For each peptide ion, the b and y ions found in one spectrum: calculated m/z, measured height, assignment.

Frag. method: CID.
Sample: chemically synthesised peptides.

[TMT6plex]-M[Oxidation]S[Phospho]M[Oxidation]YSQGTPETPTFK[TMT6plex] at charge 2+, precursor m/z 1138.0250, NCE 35
- mz = 376.276; intensity = 0.19; ann = y1
- mz = 377.206; intensity = 0.03; ann = b1
- mz = 523.344; intensity = 0.05; ann = y2
- mz = 524.797; intensity = 0.02; ann = y7^2
- mz = 544.204; intensity = 0.01; ann = b2
- mz = 575.321; intensity = 0.01; ann = y8^2
- mz = 603.832; intensity = 0.02; ann = y9^2
- mz = 624.392; intensity = 0.02; ann = y3
- mz = 667.861; intensity = 0.03; ann = y10^2
- mz = 691.239; intensity = 0.01; ann = b3
- mz = 711.377; intensity = 0.03; ann = y11^2
- mz = 721.445; intensity = 0.35; ann = y4
- mz = 792.909; intensity = 0.02; ann = y12^2
- mz = 822.492; intensity = 0.23; ann = y5
- mz = 854.303; intensity = 0.07; ann = b4
- mz = 866.427; intensity = 0.05; ann = y13^2
- mz = 941.335; intensity = 0.04; ann = b5
- mz = 949.926; intensity = 0.14; ann = y14^2
- mz = 951.535; intensity = 0.10; ann = y6
- mz = 1048.588; intensity = 1.00; ann = y7
- mz = 1069.393; intensity = 0.13; ann = b6
- mz = 1126.415; intensity = 0.02; ann = b7
- mz = 1149.635; intensity = 0.04; ann = y8
- mz = 1206.657; intensity = 0.18; ann = y9
- mz = 1227.462; intensity = 0.05; ann = b8
- mz = 1334.715; intensity = 0.03; ann = y10
- mz = 1421.747; intensity = 0.08; ann = y11
- mz = 1453.558; intensity = 0.08; ann = b10
- mz = 1554.605; intensity = 0.02; ann = b11
- mz = 1584.811; intensity = 0.05; ann = y12
- mz = 1731.846; intensity = 0.05; ann = y13
- mz = 1898.844; intensity = 0.02; ann = y14
- mz = 1899.774; intensity = 0.02; ann = b14

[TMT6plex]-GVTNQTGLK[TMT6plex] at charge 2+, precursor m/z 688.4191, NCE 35
- mz = 287.192; intensity = 0.38; ann = b1
- mz = 376.276; intensity = 0.90; ann = y1
- mz = 386.260; intensity = 0.48; ann = b2
- mz = 487.308; intensity = 0.24; ann = b3
- mz = 489.360; intensity = 0.19; ann = y2
- mz = 545.327; intensity = 0.10; ann = y8^2
- mz = 546.381; intensity = 0.71; ann = y3
- mz = 601.351; intensity = 1.00; ann = b4
- mz = 647.429; intensity = 0.86; ann = y4
- mz = 729.409; intensity = 0.43; ann = b5
- mz = 775.488; intensity = 0.24; ann = y5
- mz = 830.457; intensity = 0.33; ann = b6
- mz = 887.478; intensity = 0.33; ann = b7
- mz = 889.530; intensity = 0.48; ann = y6
- mz = 990.578; intensity = 0.81; ann = y7
- mz = 1000.562; intensity = 0.57; ann = b8
- mz = 1089.646; intensity = 0.14; ann = y8

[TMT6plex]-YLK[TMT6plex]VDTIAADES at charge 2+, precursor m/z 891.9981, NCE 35
- mz = 393.234; intensity = 0.03; ann = b1
- mz = 492.194; intensity = 0.01; ann = y5
- mz = 506.318; intensity = 0.02; ann = b2
- mz = 589.863; intensity = 0.17; ann = b6^2
- mz = 646.405; intensity = 0.31; ann = b7^2
- mz = 681.924; intensity = 0.40; ann = b8^2
- mz = 695.885; intensity = 0.01; ann = y11^2
- mz = 706.325; intensity = 0.02; ann = y7
- mz = 717.442; intensity = 0.22; ann = b9^2
- mz = 774.956; intensity = 1.00; ann = b10^2
- mz = 821.352; intensity = 0.02; ann = y8
- mz = 839.477; intensity = 0.53; ann = b11^2
- mz = 863.576; intensity = 0.75; ann = b3
- mz = 920.421; intensity = 0.01; ann = y9
- mz = 962.644; intensity = 0.03; ann = b4
- mz = 1077.671; intensity = 0.10; ann = b5
- mz = 1178.719; intensity = 0.02; ann = b6
- mz = 1277.679; intensity = 0.02; ann = y10
- mz = 1291.803; intensity = 0.04; ann = b7
- mz = 1362.840; intensity = 0.02; ann = b8
- mz = 1390.763; intensity = 0.02; ann = y11

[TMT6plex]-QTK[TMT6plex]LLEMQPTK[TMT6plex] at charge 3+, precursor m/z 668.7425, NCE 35
- mz = 287.692; intensity = 0.02; ann = y3^2
- mz = 358.229; intensity = 0.03; ann = b1
- mz = 376.276; intensity = 0.09; ann = y1
- mz = 408.771; intensity = 0.09; ann = b3^2
- mz = 417.241; intensity = 0.02; ann = y5^2
- mz = 459.276; intensity = 0.02; ann = b2
- mz = 465.313; intensity = 0.11; ann = b4^2
- mz = 477.323; intensity = 0.06; ann = y2
- mz = 521.855; intensity = 0.18; ann = b5^2
- mz = 574.376; intensity = 0.69; ann = y3
- mz = 586.376; intensity = 0.69; ann = b6^2
- mz = 651.896; intensity = 0.32; ann = b7^2
- mz = 702.435; intensity = 0.14; ann = y4
- mz = 715.926; intensity = 1.00; ann = b8^2
- mz = 764.452; intensity = 0.01; ann = b9^2
- mz = 773.476; intensity = 0.03; ann = y9^2
- mz = 814.976; intensity = 0.02; ann = b10^2
- mz = 816.534; intensity = 0.02; ann = b3
- mz = 823.999; intensity = 0.09; ann = y10^2
- mz = 833.475; intensity = 0.13; ann = y5
- mz = 929.618; intensity = 0.01; ann = b4
- mz = 962.518; intensity = 0.08; ann = y6
- mz = 1042.703; intensity = 0.01; ann = b5
- mz = 1075.602; intensity = 0.02; ann = y7
- mz = 1171.745; intensity = 0.03; ann = b6
- mz = 1302.786; intensity = 0.02; ann = b7
- mz = 1430.844; intensity = 0.02; ann = b8

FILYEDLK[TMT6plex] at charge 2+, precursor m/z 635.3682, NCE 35
- mz = 261.160; intensity = 0.28; ann = b2
- mz = 367.218; intensity = 0.03; ann = y4^2
- mz = 374.244; intensity = 0.30; ann = b3
- mz = 376.276; intensity = 1.00; ann = y1
- mz = 448.750; intensity = 0.07; ann = y5^2
- mz = 489.360; intensity = 0.36; ann = y2
- mz = 505.292; intensity = 0.44; ann = y6^2
- mz = 537.307; intensity = 0.21; ann = b4
- mz = 561.834; intensity = 0.11; ann = y7^2
- mz = 604.387; intensity = 0.83; ann = y3
- mz = 666.350; intensity = 0.22; ann = b5
- mz = 733.429; intensity = 0.77; ann = y4
- mz = 781.377; intensity = 0.28; ann = b6
- mz = 894.461; intensity = 0.37; ann = b7
- mz = 896.493; intensity = 0.83; ann = y5
- mz = 1009.577; intensity = 0.44; ann = y6

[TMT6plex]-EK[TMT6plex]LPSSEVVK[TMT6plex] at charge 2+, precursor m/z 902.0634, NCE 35
- mz = 359.213; intensity = 0.04; ann = b1
- mz = 376.276; intensity = 0.37; ann = y1
- mz = 475.344; intensity = 0.23; ann = y2
- mz = 507.323; intensity = 0.01; ann = b5^2
- mz = 550.839; intensity = 0.02; ann = b6^2
- mz = 574.413; intensity = 0.20; ann = y3
- mz = 615.361; intensity = 0.14; ann = b7^2
- mz = 664.895; intensity = 0.16; ann = b8^2
- mz = 703.455; intensity = 0.06; ann = y4
- mz = 714.429; intensity = 0.12; ann = b9^2
- mz = 716.471; intensity = 0.46; ann = b2
- mz = 722.961; intensity = 0.42; ann = y9^2
- mz = 790.487; intensity = 0.06; ann = y5
- mz = 829.555; intensity = 0.68; ann = b3
- mz = 877.519; intensity = 0.06; ann = y6
- mz = 926.608; intensity = 0.02; ann = b4
- mz = 974.572; intensity = 1.00; ann = y7
- mz = 1013.640; intensity = 0.06; ann = b5
- mz = 1087.656; intensity = 0.25; ann = y8
- mz = 1100.672; intensity = 0.05; ann = b6
- mz = 1229.714; intensity = 0.29; ann = b7
- mz = 1328.783; intensity = 0.30; ann = b8
- mz = 1427.851; intensity = 0.42; ann = b9
- mz = 1444.914; intensity = 0.11; ann = y9

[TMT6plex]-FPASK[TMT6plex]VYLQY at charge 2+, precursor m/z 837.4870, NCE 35
- mz = 377.239; intensity = 0.27; ann = b1
- mz = 474.291; intensity = 0.01; ann = b2
- mz = 495.313; intensity = 0.10; ann = b5^2
- mz = 544.847; intensity = 0.14; ann = b6^2
- mz = 545.328; intensity = 0.10; ann = b3
- mz = 626.379; intensity = 0.26; ann = b7^2
- mz = 632.361; intensity = 0.02; ann = b4
- mz = 649.371; intensity = 0.07; ann = y9^2
- mz = 682.921; intensity = 0.31; ann = b8^2
- mz = 746.950; intensity = 1.00; ann = b9^2
- mz = 989.618; intensity = 0.06; ann = b5
- mz = 1042.613; intensity = 0.02; ann = y6
- mz = 1088.687; intensity = 0.05; ann = b6
- mz = 1129.646; intensity = 0.04; ann = y7
- mz = 1200.683; intensity = 0.02; ann = y8
- mz = 1251.750; intensity = 0.03; ann = b7
- mz = 1297.735; intensity = 0.48; ann = y9
- mz = 1364.834; intensity = 0.04; ann = b8

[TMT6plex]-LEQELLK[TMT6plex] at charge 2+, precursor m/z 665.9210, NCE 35
- mz = 343.254; intensity = 0.47; ann = b1
- mz = 376.276; intensity = 0.88; ann = y1
- mz = 472.297; intensity = 0.87; ann = b2
- mz = 489.360; intensity = 0.66; ann = y2
- mz = 600.355; intensity = 0.43; ann = b3
- mz = 602.444; intensity = 0.74; ann = y3
- mz = 729.398; intensity = 0.89; ann = b4
- mz = 731.486; intensity = 0.48; ann = y4
- mz = 842.482; intensity = 1.00; ann = b5
- mz = 859.545; intensity = 0.65; ann = y5
- mz = 955.566; intensity = 0.66; ann = b6
- mz = 988.588; intensity = 0.74; ann = y6

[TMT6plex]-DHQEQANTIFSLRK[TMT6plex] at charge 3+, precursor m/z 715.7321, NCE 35
- mz = 323.234; intensity = 0.01; ann = y3^2
- mz = 345.197; intensity = 0.30; ann = b1
- mz = 366.750; intensity = 0.02; ann = y4^2
- mz = 370.182; intensity = 0.03; ann = b4^2
- mz = 376.276; intensity = 0.17; ann = y1
- mz = 434.212; intensity = 0.10; ann = b5^2
- mz = 440.284; intensity = 0.02; ann = y5^2
- mz = 469.730; intensity = 0.08; ann = b6^2
- mz = 482.256; intensity = 0.11; ann = b2
- mz = 496.826; intensity = 0.04; ann = y6^2
- mz = 526.752; intensity = 0.08; ann = b7^2
- mz = 532.377; intensity = 0.02; ann = y2
- mz = 547.350; intensity = 0.04; ann = y7^2
- mz = 577.275; intensity = 0.07; ann = b8^2
- mz = 604.372; intensity = 0.07; ann = y8^2
- mz = 610.315; intensity = 0.13; ann = b3
- mz = 633.817; intensity = 0.04; ann = b9^2
- mz = 639.890; intensity = 0.07; ann = y9^2
- mz = 645.461; intensity = 0.06; ann = y3
- mz = 703.919; intensity = 0.42; ann = y10^2
- mz = 707.352; intensity = 0.11; ann = b10^2
- mz = 732.493; intensity = 0.07; ann = y4
- mz = 739.357; intensity = 0.14; ann = b4
- mz = 750.868; intensity = 0.01; ann = b11^2
- mz = 768.441; intensity = 0.25; ann = y11^2
- mz = 807.410; intensity = 0.02; ann = b12^2
- mz = 832.470; intensity = 0.26; ann = y12^2
- mz = 867.416; intensity = 0.05; ann = b5
- mz = 879.561; intensity = 0.11; ann = y5
- mz = 885.460; intensity = 0.13; ann = b13^2
- mz = 901.000; intensity = 1.00; ann = y13^2
- mz = 938.453; intensity = 0.05; ann = b6
- mz = 992.645; intensity = 0.04; ann = y6
- mz = 1052.496; intensity = 0.02; ann = b7
- mz = 1093.693; intensity = 0.03; ann = y7
- mz = 1207.736; intensity = 0.03; ann = y8
- mz = 1278.773; intensity = 0.03; ann = y9
- mz = 1406.832; intensity = 0.01; ann = y10
- mz = 1535.874; intensity = 0.02; ann = y11

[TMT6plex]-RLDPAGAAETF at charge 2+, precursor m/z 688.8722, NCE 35
- mz = 267.134; intensity = 0.05; ann = y2
- mz = 386.271; intensity = 0.05; ann = b1
- mz = 391.740; intensity = 0.01; ann = b5^2
- mz = 396.177; intensity = 0.01; ann = y3
- mz = 420.250; intensity = 0.02; ann = b6^2
- mz = 455.769; intensity = 0.05; ann = b7^2
- mz = 467.214; intensity = 0.01; ann = y4
- mz = 491.288; intensity = 0.13; ann = b8^2
- mz = 499.355; intensity = 0.03; ann = b2
- mz = 555.809; intensity = 0.40; ann = b9^2
- mz = 595.272; intensity = 0.02; ann = y6
- mz = 606.333; intensity = 0.67; ann = b10^2
- mz = 614.382; intensity = 1.00; ann = b3
- mz = 666.309; intensity = 0.22; ann = y7
- mz = 763.362; intensity = 0.54; ann = y8
- mz = 782.472; intensity = 0.03; ann = b5
- mz = 839.494; intensity = 0.03; ann = b6
- mz = 878.389; intensity = 0.01; ann = y9
- mz = 910.531; intensity = 0.05; ann = b7
- mz = 981.568; intensity = 0.05; ann = b8
- mz = 1110.610; intensity = 0.08; ann = b9

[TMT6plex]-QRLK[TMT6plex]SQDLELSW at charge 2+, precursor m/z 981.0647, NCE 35
- mz = 514.330; intensity = 0.02; ann = b2
- mz = 600.385; intensity = 0.06; ann = b6^2
- mz = 647.340; intensity = 0.03; ann = y5
- mz = 657.898; intensity = 1.00; ann = b7^2
- mz = 714.440; intensity = 0.11; ann = b8^2
- mz = 778.962; intensity = 0.73; ann = b9^2
- mz = 835.504; intensity = 0.34; ann = b10^2
- mz = 879.020; intensity = 0.41; ann = b11^2
- mz = 1314.789; intensity = 0.05; ann = b7

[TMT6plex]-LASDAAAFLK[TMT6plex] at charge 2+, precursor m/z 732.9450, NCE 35
- mz = 343.254; intensity = 0.26; ann = b1
- mz = 376.276; intensity = 0.40; ann = y1
- mz = 414.291; intensity = 0.18; ann = b2
- mz = 489.360; intensity = 0.29; ann = y2
- mz = 501.323; intensity = 0.10; ann = b3
- mz = 616.350; intensity = 1.00; ann = b4
- mz = 636.428; intensity = 0.27; ann = y3
- mz = 687.387; intensity = 0.22; ann = b5
- mz = 707.465; intensity = 0.24; ann = y4
- mz = 758.425; intensity = 0.22; ann = b6
- mz = 778.502; intensity = 0.16; ann = y5
- mz = 829.462; intensity = 0.25; ann = b7
- mz = 849.540; intensity = 0.57; ann = y6
- mz = 964.567; intensity = 0.06; ann = y7
- mz = 976.530; intensity = 0.14; ann = b8
- mz = 1051.599; intensity = 0.11; ann = y8
- mz = 1089.614; intensity = 0.07; ann = b9
- mz = 1122.636; intensity = 0.13; ann = y9